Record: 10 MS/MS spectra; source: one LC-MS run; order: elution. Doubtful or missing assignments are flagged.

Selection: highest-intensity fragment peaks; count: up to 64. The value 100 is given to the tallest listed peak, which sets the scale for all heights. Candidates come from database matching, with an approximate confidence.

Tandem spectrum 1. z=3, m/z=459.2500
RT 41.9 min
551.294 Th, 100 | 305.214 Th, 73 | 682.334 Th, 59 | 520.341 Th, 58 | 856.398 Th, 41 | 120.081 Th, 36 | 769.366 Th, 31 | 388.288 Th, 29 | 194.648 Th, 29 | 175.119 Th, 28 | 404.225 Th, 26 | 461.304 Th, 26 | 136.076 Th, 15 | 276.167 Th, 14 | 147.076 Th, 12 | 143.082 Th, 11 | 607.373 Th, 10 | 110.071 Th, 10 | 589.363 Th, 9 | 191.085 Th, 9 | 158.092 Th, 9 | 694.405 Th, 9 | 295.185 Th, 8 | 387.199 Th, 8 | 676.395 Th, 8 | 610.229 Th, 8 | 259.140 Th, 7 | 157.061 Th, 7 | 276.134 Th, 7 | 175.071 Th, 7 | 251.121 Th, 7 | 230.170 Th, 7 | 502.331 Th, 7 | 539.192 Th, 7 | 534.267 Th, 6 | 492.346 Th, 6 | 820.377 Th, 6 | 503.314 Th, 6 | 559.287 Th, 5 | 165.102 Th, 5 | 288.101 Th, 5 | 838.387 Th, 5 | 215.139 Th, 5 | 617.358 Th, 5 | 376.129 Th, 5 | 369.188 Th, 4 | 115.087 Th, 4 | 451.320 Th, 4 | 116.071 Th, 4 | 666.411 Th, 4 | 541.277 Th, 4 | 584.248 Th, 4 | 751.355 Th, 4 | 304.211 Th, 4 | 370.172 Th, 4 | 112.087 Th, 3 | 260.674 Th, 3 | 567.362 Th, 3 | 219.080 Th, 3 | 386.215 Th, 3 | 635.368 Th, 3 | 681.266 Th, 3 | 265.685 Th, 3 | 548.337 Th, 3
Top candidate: SK[TMTpro]SSMFQTR, secure
Modifications: a TMTpro tag on K2
From protein: Platelet glycoprotein 4 (Cd36, Q08857)
Protein positions: 165-173
Annotation: {"112.087": "immonium R-NH3", "120.081": "immonium F", "147.076": "internal SS-CO", "157.061": "internal SS-H2O", "158.092": "y1-NH3", "175.071": "internal SS", "175.119": "y1", "191.085": "internal SM-CO", "219.080": "internal SM", "259.140": "y2-NH3", "260.674": "b2++", "276.134": "internal FQ", "276.167": "y2", "295.185": "b3-H2O++", "305.214": "cleaved tag", "386.215": "y3-H2O", "387.199": "y3-NH3", "404.225": "y3", "492.346": "a2", "502.331": "b2-H2O", "503.314": "b2-NH3", "520.341": "b2", "534.267": "y4-NH3", "551.294": "y4", "589.363": "b3-H2O", "607.373": "b3", "666.411": "a4", "676.395": "b4-H2O", "682.334": "y5", "694.405": "b4", "751.355": "y6-H2O", "769.366": "y6", "838.387": "y7-H2O", "856.398": "y7"}

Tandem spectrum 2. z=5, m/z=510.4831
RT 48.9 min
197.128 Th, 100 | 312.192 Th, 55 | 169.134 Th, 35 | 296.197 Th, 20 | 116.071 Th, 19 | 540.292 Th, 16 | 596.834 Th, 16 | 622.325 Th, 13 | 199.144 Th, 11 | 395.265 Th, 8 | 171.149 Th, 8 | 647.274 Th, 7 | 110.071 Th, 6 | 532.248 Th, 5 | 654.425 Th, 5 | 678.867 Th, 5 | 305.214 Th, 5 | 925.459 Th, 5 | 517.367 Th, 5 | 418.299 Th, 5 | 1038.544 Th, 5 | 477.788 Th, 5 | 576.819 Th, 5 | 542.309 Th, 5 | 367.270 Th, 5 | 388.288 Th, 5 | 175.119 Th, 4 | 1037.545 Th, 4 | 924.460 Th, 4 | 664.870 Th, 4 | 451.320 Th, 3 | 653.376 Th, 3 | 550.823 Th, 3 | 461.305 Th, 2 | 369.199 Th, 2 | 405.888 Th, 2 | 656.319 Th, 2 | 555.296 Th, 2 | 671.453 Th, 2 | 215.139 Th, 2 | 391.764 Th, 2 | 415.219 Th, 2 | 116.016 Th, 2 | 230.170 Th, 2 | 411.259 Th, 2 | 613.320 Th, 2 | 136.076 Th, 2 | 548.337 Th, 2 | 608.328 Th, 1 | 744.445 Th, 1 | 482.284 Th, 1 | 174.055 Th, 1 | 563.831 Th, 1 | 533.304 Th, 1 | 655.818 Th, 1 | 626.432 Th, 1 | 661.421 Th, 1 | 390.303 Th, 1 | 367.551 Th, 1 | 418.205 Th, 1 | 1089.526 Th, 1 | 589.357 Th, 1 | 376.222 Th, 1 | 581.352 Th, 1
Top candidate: IVHK[TMTpro]GDEC[Carbamidomethyl]ILK[TMTpro]DNNER, secure
Modifications: a TMTpro tag on K4, carbamidomethylation on C8 and a TMTpro tag on K11
From protein: Desmoplakin (Dsp, E9Q557)
Protein positions: 487-502
Annotation: {"110.071": "immonium H", "175.119": "y1", "305.214": "cleaved tag", "391.764": "b4++", "415.219": "b8+++", "418.205": "y3", "477.788": "b6++", "532.248": "y4", "533.304": "b7-H2O++", "540.292": "y6++", "542.309": "b7++", "596.834": "y7++", "613.320": "b8-H2O++", "622.325": "b8++", "647.274": "y5", "653.376": "y8++", "661.421": "internal LK[TMTpro]D", "678.867": "b9++"}

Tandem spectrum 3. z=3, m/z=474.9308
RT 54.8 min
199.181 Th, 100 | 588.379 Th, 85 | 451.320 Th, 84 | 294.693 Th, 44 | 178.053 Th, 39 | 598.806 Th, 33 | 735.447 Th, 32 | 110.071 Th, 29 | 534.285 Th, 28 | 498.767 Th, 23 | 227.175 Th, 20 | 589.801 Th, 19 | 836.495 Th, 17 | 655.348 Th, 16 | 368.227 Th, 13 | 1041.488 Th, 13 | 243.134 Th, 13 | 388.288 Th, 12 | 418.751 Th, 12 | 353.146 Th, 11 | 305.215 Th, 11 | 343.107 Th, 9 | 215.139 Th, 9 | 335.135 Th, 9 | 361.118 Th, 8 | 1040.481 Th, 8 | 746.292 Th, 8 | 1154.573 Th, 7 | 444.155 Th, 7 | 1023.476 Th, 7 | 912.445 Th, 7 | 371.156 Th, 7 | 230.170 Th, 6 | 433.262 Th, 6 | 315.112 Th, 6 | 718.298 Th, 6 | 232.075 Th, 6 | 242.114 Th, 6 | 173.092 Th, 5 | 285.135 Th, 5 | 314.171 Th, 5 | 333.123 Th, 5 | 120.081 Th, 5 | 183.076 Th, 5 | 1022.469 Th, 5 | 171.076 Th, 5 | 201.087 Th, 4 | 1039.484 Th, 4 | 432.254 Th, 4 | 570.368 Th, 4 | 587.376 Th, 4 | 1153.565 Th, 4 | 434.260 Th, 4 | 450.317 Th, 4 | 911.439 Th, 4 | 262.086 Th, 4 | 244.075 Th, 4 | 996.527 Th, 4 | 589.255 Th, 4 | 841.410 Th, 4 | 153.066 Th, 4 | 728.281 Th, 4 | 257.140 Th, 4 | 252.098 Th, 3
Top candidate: LLEAC[Carbamidomethyl]TFHK[TMTpro], secure
Modifications: carbamidomethylation on C5 and a TMTpro tag on K9
Annotation: {"110.071": "immonium H", "120.081": "immonium F", "173.092": "internal EA-CO", "183.076": "internal EA-H2O", "199.181": "a2", "201.087": "internal EA", "215.139": "internal LE-CO", "227.175": "b2", "232.075": "internal AC[Carbamidomethyl]", "243.134": "internal LE", "244.075": "internal C[Carbamidomethyl]T-H2O", "257.140": "internal FH-CO", "262.086": "internal C[Carbamidomethyl]T", "285.135": "internal FH", "294.693": "y2++", "305.215": "cleaved tag", "314.171": "internal LEA", "315.112": "internal AC[Carbamidomethyl]T-H2O", "333.123": "internal AC[Carbamidomethyl]T", "343.107": "internal EAC[Carbamidomethyl]-H2O", "361.118": "internal EAC[Carbamidomethyl]", "368.227": "y3++", "418.751": "y4++", "451.320": "y1", "498.767": "y5++", "534.285": "y6++", "570.368": "y2-H2O", "588.379": "y2", "589.801": "y7-H2O++", "598.806": "y7++", "655.348": "y8++", "735.447": "y3", "836.495": "y4", "996.527": "y5"}

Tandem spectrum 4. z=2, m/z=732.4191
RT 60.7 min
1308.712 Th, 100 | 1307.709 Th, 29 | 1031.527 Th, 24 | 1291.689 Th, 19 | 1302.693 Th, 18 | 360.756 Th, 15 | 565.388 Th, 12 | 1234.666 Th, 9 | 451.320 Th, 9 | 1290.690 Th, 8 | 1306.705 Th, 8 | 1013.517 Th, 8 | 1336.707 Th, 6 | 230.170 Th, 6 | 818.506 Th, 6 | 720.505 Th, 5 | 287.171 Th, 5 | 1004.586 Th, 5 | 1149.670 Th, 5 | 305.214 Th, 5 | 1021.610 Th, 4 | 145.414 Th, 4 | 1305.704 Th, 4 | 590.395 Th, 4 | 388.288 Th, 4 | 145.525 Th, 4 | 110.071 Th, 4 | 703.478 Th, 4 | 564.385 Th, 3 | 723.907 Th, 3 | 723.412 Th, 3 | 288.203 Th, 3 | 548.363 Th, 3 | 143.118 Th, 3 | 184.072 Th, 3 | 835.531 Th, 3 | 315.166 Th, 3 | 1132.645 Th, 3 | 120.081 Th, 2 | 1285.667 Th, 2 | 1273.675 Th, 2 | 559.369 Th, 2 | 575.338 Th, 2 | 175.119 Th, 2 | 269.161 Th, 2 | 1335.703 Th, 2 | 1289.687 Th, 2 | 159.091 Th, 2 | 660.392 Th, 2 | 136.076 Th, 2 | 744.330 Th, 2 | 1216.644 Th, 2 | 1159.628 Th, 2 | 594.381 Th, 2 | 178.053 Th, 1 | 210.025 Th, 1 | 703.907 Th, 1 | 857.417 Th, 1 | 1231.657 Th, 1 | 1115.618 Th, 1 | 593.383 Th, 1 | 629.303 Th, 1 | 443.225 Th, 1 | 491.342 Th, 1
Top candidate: GSGIQWDLRK[TMTpro], secure
Modifications: a TMTpro tag on K10
From protein: NADH dehydrogenase [ubiquinone] iron-sulfur protein 2, mitochondrial (Ndufs2, Q91WD5)
Protein positions: 295-304
Annotation: {"159.091": "immonium W", "184.072": "b3-H2O", "287.171": "a4", "305.214": "cleaved tag", "315.166": "b4", "443.225": "b5", "451.320": "y1", "575.338": "y6++", "590.395": "y2-NH3", "629.303": "b6", "660.392": "y8++", "703.478": "y3-NH3", "703.907": "y9++", "720.505": "y3", "723.412": "parent-H2O++", "723.907": "parent-NH3++", "744.330": "b7", "818.506": "y4-NH3", "835.531": "y4", "857.417": "b8", "1004.586": "y5-NH3", "1013.517": "b9", "1021.610": "y5", "1132.645": "y6-NH3", "1149.670": "y6"}

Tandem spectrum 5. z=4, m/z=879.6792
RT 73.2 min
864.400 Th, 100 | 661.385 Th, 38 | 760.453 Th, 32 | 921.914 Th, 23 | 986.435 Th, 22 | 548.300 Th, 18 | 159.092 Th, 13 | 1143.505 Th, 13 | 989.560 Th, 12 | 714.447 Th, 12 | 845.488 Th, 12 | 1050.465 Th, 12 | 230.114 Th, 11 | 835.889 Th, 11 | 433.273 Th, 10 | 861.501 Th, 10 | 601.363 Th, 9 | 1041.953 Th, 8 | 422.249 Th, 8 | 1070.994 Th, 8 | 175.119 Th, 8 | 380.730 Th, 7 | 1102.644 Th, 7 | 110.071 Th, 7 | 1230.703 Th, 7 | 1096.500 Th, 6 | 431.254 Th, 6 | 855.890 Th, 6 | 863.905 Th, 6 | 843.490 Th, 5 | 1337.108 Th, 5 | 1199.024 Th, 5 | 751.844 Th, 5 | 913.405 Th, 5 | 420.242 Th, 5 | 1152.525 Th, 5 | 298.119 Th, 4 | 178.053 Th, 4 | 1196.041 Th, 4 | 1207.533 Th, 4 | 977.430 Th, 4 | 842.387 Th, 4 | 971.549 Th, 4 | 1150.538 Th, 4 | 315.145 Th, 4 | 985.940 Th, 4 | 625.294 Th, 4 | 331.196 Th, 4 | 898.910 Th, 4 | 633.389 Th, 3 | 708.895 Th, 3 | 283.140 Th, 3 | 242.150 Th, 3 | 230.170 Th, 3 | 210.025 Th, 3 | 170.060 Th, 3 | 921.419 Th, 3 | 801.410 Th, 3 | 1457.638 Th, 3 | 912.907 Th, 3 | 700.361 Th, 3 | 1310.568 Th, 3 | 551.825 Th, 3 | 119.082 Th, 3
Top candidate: [TMTpro]-DQLVTQLQWQEN[Deamidated]GPASSNTPYRYQAC[Carbamidomethyl]R, secure
Modifications: a TMTpro tag on the N-terminus, deamidation on N12 and carbamidomethylation on C26
From protein: Guanine nucleotide-exchange factor SEC12 (Preb, Q9WUQ2)
Protein positions: 225-251
Annotation: {"159.092": "immonium W", "175.119": "y1", "230.114": "internal TQ", "242.150": "internal QL", "315.145": "internal QW", "420.242": "b1", "548.300": "b2", "633.389": "a3", "661.385": "b3", "751.844": "y12++", "760.453": "b4", "835.889": "y14++", "843.490": "b5-H2O", "855.890": "y15-NH3++", "861.501": "b5", "864.400": "y15++", "912.907": "y16-H2O++", "913.405": "y16-NH3++", "921.914": "y16++", "971.549": "b6-H2O", "977.430": "y17-H2O++", "986.435": "y17++", "989.560": "b6", "1041.953": "y18-NH3++", "1050.465": "y18++", "1096.500": "y8-NH3", "1102.644": "b7", "1143.505": "y19++", "1199.024": "y20-NH3++", "1207.533": "y20++", "1230.703": "b8"}

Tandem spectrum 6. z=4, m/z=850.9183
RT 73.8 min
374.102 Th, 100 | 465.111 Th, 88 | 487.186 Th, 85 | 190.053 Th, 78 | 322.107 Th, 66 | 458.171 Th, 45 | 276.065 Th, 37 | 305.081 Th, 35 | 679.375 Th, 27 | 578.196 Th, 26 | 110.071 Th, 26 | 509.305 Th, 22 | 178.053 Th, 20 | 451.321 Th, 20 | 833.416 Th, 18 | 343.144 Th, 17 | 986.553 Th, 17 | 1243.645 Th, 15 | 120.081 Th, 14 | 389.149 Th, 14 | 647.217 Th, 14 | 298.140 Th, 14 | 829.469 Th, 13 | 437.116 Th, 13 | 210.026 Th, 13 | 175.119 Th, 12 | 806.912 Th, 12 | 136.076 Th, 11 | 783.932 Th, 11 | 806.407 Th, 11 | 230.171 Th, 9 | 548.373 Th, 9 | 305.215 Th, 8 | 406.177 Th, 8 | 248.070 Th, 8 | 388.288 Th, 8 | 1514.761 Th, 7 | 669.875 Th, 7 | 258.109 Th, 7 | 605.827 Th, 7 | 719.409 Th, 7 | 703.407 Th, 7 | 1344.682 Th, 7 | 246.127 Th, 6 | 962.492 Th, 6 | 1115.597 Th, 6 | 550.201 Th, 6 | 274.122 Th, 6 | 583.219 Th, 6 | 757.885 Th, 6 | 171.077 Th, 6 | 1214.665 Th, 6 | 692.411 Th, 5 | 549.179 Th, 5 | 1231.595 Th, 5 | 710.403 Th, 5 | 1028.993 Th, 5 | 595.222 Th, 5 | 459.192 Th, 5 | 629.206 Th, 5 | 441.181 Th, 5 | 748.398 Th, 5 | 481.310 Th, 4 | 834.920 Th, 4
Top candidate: [TMTpro]-GFP[Oxidation]GP[Oxidation]P[Oxidation]GPDGLP[Oxidation]GSMGPP[Oxidation]GTP[Oxidation]SVDHGFLVTR, outside chance; alternatively [TMTpro]-GFP[Oxidation]GP[Oxidation]P[Oxidation]GPDGLPGSM[Oxidation]GPP[Oxidation]GTP[Oxidation]SVDHGFLVTR, outside chance
Annotation for the leading candidate: {"110.071": "immonium H", "120.081": "immonium F", "175.119": "y1", "305.215": "cleaved tag", "481.310": "a2", "509.305": "b2", "679.375": "b4", "692.411": "y6", "757.885": "y14++", "806.407": "y15++", "806.912": "y15++ isotope", "829.469": "y7", "834.920": "y16++", "962.492": "b7", "1028.993": "y20++", "1231.595": "b10", "1243.645": "y11", "1344.682": "b11"}

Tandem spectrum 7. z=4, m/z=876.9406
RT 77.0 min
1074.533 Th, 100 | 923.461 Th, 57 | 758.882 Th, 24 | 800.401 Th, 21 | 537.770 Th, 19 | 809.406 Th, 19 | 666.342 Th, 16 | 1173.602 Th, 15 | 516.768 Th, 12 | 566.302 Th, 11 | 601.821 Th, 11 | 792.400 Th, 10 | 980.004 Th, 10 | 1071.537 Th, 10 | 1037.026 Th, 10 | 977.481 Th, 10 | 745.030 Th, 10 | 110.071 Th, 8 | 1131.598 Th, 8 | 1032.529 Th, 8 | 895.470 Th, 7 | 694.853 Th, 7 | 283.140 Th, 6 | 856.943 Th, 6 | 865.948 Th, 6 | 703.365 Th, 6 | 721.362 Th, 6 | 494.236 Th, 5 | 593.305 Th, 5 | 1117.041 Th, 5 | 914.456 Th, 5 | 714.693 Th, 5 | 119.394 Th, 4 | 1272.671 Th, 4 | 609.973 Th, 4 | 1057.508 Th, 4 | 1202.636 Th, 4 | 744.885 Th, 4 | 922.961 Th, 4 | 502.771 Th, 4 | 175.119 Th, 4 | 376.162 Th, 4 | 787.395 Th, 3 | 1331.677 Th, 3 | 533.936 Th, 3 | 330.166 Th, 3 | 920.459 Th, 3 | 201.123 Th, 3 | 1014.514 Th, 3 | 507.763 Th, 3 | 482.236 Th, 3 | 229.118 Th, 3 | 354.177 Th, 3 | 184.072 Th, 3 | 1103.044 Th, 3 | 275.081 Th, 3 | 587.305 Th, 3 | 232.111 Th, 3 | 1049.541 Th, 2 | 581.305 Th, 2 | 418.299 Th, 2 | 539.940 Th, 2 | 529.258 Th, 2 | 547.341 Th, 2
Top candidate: [TMTpro]-IESSSSHVAEGQTLDLNC[Carbamidomethyl]VVPGQAQVTW[Dioxidation]R, probable
Modifications: a TMTpro tag on the N-terminus, carbamidomethylation on C18 and dioxidation on W28
From protein: Basement membrane-specific heparan sulfate proteoglycan core protein (Hspg2, E9PZ16)
Protein positions: 2155-2183
Annotation: {"110.071": "immonium H", "175.119": "y1", "201.123": "internal VT", "229.118": "internal LD", "275.081": "internal NC[Carbamidomethyl]", "283.140": "internal PGQ", "330.166": "internal TLD", "354.177": "internal PGQA", "376.162": "y2-NH3", "418.299": "b1", "482.236": "internal PGQAQ", "494.236": "y3", "507.763": "b7-H2O++", "516.768": "b7++", "529.258": "y9-NH3++", "537.770": "y9++", "547.341": "b2", "566.302": "b8++", "581.305": "internal PGQAQV", "587.305": "y10++", "593.305": "y4", "601.821": "b9++", "666.342": "b10++", "694.853": "b11++", "721.362": "y5", "758.882": "b12++", "792.400": "y6", "800.401": "b13-H2O++", "809.406": "b13++", "856.943": "b14-H2O++", "865.948": "b14++", "895.470": "b6", "914.456": "b15-H2O++", "920.459": "y7", "923.461": "b15++", "977.481": "y8", "980.004": "b16++", "1014.514": "b7-H2O", "1032.529": "b7", "1037.026": "b17++", "1057.508": "y9-NH3", "1074.533": "y9", "1117.041": "b18++", "1131.598": "b8", "1173.602": "y10", "1202.636": "b9", "1272.671": "y11", "1331.677": "b10"}

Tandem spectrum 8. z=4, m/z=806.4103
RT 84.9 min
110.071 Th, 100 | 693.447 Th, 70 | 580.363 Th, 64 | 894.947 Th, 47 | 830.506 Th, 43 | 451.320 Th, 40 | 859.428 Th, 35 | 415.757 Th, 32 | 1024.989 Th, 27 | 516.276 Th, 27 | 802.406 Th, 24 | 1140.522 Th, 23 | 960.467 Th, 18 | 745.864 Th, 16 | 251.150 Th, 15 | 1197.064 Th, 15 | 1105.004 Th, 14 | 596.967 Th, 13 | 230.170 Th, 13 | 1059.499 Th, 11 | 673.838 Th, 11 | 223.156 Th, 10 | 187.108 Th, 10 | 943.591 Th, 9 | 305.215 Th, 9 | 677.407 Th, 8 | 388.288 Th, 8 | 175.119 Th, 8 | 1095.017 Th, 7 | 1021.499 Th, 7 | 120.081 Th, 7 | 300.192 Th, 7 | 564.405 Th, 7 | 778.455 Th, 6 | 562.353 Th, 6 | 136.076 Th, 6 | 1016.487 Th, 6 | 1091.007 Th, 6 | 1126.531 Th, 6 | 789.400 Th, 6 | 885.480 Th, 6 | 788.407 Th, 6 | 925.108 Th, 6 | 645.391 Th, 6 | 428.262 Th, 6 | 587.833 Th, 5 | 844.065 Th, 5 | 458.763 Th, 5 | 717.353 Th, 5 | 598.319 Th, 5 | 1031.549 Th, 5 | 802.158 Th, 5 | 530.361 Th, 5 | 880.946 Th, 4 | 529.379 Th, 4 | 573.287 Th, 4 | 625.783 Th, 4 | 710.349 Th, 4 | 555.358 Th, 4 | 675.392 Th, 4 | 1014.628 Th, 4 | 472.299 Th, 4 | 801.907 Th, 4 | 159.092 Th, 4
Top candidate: [TMTpro]-KPDRDDWESGLNAMEC[Carbamidomethyl]ALHLEK[TMTpro], uncertain; alternatively K[TMTpro]PDRDDWESGLNAMEC[Carbamidomethyl]ALHLEK[TMTpro], uncertain
From protein: Ferritin heavy chain (Fth1, P09528)
Protein positions: 88-109
Annotation for the leading candidate: {"110.071": "immonium H", "159.092": "immonium W", "223.156": "internal LH-CO", "251.150": "internal LH", "305.215": "cleaved tag", "415.757": "y4++", "451.320": "y1", "458.763": "b5++", "472.299": "y5++", "516.276": "b6++", "530.361": "b2", "562.353": "y2-H2O", "573.287": "b12+++", "580.363": "y2", "587.833": "y7++", "596.967": "b13+++", "645.391": "b3", "673.838": "b8++", "693.447": "y3", "717.353": "b9++", "745.864": "b10++", "801.907": "parent-H2O++++", "802.158": "parent-NH3++++", "802.406": "b11++", "830.506": "y4", "844.065": "b19+++", "859.428": "b12++", "894.947": "b13++", "943.591": "y5", "960.467": "b14++", "1014.628": "y6", "1024.989": "b15++", "1031.549": "b6", "1105.004": "b16++", "1140.522": "b17++", "1197.064": "b18++"}

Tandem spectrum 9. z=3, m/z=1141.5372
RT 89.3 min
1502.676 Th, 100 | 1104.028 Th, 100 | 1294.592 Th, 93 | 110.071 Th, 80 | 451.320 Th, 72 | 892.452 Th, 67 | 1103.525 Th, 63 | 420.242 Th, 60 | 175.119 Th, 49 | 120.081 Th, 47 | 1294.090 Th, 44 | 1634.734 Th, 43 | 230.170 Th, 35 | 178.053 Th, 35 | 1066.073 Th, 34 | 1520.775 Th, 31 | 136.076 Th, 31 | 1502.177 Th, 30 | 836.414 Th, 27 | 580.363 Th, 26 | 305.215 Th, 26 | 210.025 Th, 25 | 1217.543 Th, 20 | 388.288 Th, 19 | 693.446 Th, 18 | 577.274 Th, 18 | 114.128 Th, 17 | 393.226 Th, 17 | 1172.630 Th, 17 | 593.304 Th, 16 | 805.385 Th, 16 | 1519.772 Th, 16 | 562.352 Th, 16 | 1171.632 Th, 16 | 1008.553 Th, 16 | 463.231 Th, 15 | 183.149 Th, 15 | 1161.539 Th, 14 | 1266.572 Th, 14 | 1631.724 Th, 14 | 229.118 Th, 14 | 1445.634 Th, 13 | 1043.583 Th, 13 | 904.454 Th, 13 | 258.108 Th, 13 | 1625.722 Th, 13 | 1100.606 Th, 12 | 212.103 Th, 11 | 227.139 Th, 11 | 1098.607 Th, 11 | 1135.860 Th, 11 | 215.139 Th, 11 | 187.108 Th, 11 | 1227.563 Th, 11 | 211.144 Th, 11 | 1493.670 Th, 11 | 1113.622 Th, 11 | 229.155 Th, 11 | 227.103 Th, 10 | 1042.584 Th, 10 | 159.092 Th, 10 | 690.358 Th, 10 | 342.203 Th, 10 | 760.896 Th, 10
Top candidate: [TMTpro]-N[Deamidated]GLMDHEDFRAC[Carbamidomethyl]LISMGYDLGEAEFAR, probable
Modifications: a TMTpro tag on the N-terminus, deamidation on N1 and carbamidomethylation on C12
From protein: Alpha-actinin-2 (Actn2, Q9JI91)
Protein positions: 770-796
Annotation: {"110.071": "immonium H", "120.081": "immonium F", "136.076": "immonium Y", "175.119": "y1", "229.118": "internal DL", "258.108": "internal GEA", "305.215": "cleaved tag", "393.226": "y3", "420.242": "b1", "562.352": "a3", "593.304": "y5", "836.414": "b5", "892.452": "y8", "1103.525": "y19++", "1104.028": "y19++ isotope", "1135.860": "parent-NH3+++", "1217.543": "b8", "1227.563": "y11", "1294.090": "y22++", "1294.592": "y22++ isotope", "1445.634": "y13", "1493.670": "y26-NH3++", "1502.177": "y26++", "1502.676": "y26++ isotope"}

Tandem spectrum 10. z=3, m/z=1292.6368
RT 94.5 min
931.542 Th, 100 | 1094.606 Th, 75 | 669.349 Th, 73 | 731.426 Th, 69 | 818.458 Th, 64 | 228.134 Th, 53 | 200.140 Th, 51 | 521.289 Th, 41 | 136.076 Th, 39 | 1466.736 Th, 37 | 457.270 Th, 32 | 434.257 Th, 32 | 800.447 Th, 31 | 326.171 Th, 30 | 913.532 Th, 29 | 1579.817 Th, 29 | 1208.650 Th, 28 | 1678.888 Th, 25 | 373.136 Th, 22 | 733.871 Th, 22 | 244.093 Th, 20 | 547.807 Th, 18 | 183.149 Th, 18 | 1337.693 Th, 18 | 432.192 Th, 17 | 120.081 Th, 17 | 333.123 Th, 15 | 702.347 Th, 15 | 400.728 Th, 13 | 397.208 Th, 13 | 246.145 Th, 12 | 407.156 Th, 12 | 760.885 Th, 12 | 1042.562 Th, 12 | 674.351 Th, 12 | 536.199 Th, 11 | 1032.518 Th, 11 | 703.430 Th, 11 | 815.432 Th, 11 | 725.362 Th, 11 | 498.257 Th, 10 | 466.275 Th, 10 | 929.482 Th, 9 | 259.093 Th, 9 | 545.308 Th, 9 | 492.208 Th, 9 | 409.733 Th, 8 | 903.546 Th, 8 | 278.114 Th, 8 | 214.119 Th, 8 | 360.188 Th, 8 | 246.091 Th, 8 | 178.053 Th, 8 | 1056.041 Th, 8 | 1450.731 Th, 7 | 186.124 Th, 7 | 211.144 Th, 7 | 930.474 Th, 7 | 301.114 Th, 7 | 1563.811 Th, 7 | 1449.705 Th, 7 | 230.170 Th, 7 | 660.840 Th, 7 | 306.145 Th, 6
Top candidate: [TMTpro]-ESPLSLYNEELVSMNVQGDYEPIDATGFININ, favoured; alternatively [TMTpro]-ESPLSLYNEELVSMNVQGYDEPIDATGFININ, outside chance
Annotation for the leading candidate: {"120.081": "immonium F", "136.076": "immonium Y", "183.149": "internal PL-CO", "186.124": "internal NV-CO", "211.144": "internal PL", "214.119": "internal NV", "228.134": "y2-H2O", "244.093": "internal NE", "246.091": "internal MN", "246.145": "y2", "259.093": "internal EE", "278.114": "internal YN", "301.114": "internal QGD", "306.145": "internal TGF", "326.171": "internal PID", "333.123": "internal SMN", "360.188": "y3", "373.136": "internal NEE", "397.208": "internal PIDA", "407.156": "internal YNE", "432.192": "internal VSMN", "434.257": "b1", "498.257": "internal PIDAT", "521.289": "b2", "536.199": "internal YNEE", "703.430": "a4", "731.426": "b4", "800.447": "b5-H2O", "818.458": "b5", "903.546": "a6", "913.532": "b6-H2O", "931.542": "b6", "1094.606": "b7", "1208.650": "b8", "1337.693": "b9", "1449.705": "b10-NH3", "1466.736": "b10", "1579.817": "b11", "1678.888": "b12"}

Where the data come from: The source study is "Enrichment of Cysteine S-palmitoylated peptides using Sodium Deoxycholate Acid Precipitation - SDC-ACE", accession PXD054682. Species in the dataset: Acyrthosiphon pisum and Mus musculus. The sample: material: tissue membrane protein fraction (pooled TMT mix of six tissues); tmt channels: kidney, heart, brain, liver, brown adipose tissue, white adipose tissue (2 replicates each), tissue mixture; extract: SDC-ACE enriched de-palmitoylated peptides; method: TMTpro labelling, high pH RP fractionation, Orbitrap Exploris 480, HCD; fraction: high pH fraction 04. The digestion used trypsin. How were the ions fragmented? By HCD.